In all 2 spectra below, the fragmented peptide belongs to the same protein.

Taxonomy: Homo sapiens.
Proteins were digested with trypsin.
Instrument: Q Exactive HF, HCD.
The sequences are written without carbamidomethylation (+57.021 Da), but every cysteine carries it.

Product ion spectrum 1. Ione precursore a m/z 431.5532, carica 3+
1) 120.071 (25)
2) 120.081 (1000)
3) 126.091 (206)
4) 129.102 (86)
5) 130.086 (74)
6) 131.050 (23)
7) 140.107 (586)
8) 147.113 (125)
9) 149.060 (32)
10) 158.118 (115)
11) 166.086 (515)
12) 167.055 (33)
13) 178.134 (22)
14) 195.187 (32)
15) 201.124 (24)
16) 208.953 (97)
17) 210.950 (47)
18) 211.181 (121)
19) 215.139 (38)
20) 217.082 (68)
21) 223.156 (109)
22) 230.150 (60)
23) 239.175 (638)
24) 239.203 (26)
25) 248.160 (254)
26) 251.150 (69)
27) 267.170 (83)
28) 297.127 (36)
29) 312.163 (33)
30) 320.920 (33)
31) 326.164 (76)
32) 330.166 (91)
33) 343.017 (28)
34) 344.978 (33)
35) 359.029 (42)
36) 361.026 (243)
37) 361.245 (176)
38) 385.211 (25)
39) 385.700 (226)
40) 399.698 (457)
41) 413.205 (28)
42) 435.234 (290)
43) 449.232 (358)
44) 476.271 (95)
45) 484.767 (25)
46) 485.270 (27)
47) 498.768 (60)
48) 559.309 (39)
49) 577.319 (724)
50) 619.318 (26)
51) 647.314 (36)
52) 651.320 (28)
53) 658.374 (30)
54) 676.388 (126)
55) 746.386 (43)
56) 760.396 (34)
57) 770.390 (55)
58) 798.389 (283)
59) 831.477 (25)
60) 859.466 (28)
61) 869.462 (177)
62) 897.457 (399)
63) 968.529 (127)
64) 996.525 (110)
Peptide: HIDREFVVMF, near certain
Fragment ions: 120.08 = F immonium | 166.09 = y1 | 223.16 = a2 | 251.15 = b2 | 297.13 = y2 | 326.16 = b5²⁺ | 399.70 = b6²⁺ | 449.23 = b7²⁺ | 498.77 = b8²⁺ | 651.32 = b5 | 770.39 = a6 | 798.39 = b6 | 869.46 = a7 | 897.46 = b7 | 968.53 = a8 | 996.53 = b8

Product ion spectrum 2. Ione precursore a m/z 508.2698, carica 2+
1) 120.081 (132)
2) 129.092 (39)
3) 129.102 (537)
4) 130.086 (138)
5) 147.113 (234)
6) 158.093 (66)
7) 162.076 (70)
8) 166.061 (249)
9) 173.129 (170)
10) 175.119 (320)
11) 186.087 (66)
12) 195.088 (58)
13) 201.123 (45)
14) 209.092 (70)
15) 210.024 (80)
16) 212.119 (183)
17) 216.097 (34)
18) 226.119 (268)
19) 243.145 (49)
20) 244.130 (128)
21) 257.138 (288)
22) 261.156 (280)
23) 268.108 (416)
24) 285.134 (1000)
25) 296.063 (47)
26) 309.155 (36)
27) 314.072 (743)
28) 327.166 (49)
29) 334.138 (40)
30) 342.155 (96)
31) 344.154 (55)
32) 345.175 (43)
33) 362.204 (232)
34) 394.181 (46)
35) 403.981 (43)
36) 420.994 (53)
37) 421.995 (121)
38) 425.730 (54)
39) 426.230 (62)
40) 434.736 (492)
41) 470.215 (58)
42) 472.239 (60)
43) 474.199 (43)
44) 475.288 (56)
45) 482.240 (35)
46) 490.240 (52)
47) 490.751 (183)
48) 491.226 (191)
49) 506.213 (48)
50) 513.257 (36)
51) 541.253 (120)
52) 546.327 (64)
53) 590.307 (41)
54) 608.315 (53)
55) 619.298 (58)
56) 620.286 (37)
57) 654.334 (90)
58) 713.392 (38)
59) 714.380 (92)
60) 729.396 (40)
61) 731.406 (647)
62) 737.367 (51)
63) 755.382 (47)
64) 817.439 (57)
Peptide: FHGQALTNK, near certain
Fragment ions: 120.08 = F immonium | 129.10 = y1-H2O | 130.09 = y1-NH3 | 147.11 = y1 | 158.09 = internal GQ-CO | 186.09 = internal GQ | 195.09 = internal HG | 216.10 = internal TN | 243.15 = y2-H2O | 244.13 = y2-NH3 | 257.14 = a2 | 261.16 = y2 | 285.13 = b2 | 342.16 = b3 | 345.18 = y3-NH3 | 362.20 = y3 | 394.18 = internal HGQA | 425.73 = y8-H2O²⁺ | 434.74 = y8²⁺ | 470.22 = b4 | 475.29 = y4 | 513.26 = a5 | 541.25 = b5 | 546.33 = y5 | 654.33 = b6 | 713.39 = y7-H2O | 714.38 = y7-NH3 | 731.41 = y7 | 737.37 = b7-H2O | 755.38 = b7

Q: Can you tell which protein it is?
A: Ceruloplasmin (CP, P00450).

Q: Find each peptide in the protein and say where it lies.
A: HIDREFVVMF (212-221), FHGQALTNK (299-307).

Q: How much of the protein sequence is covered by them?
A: Covered residues: 19/1065 (2%).